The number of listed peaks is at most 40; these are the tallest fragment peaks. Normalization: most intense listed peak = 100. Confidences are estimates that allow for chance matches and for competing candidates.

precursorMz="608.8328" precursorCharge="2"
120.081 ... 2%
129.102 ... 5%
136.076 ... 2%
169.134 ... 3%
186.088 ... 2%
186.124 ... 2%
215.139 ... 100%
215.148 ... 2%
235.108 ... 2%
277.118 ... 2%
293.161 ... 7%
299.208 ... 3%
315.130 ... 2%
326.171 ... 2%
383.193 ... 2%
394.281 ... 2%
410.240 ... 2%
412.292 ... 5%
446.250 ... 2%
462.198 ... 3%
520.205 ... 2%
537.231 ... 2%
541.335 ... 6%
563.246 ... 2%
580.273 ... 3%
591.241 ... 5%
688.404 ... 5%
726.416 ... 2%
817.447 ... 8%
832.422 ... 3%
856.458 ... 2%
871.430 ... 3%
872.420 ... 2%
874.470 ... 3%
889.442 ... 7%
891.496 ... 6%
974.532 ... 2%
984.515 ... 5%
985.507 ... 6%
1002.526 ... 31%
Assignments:
ion	m/z
imm(F)	120.081
GQ internal	186.088
GK internal	186.124
y_2	215.139
EF internal	277.118
b_3	299.208
EGQ internal	315.130
y_3-17	326.171
y_4-17	383.193
b_4-18	394.281
b_4	412.292
FEGQ internal	462.198
b_5	541.335
b_6	688.404
b_7	817.447
b_8-18	856.458
b_8	874.470
a_9	974.532
b_9-18	984.515
b_9-17	985.507
b_9	1002.526
Best candidate: LGKIEFEGQPV
Chance of being right: 0.99
Precursor error: +0.9 ppm | Bond coverage: 7 of 10 | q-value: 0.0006 | Source protein: Carbamoyl-phosphate synthase [ammonia], mitochondrial (CPS1, P31327) | Protein positions: 180-190 | Protein's organism: Homo sapiens | Order taken from the database: L1-K3, P10-V11

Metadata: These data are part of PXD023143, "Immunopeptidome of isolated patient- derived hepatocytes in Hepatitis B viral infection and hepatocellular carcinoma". The specimen is from Homo sapiens. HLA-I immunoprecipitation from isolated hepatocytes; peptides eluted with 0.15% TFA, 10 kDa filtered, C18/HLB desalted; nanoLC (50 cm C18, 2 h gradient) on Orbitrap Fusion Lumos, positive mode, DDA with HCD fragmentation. Sample details: extract: HLA-I bound peptides (immunoprecipitation). Enzyme: none (no digestion step). Instrument: Orbitrap Fusion Lumos; fragmentation: HCD.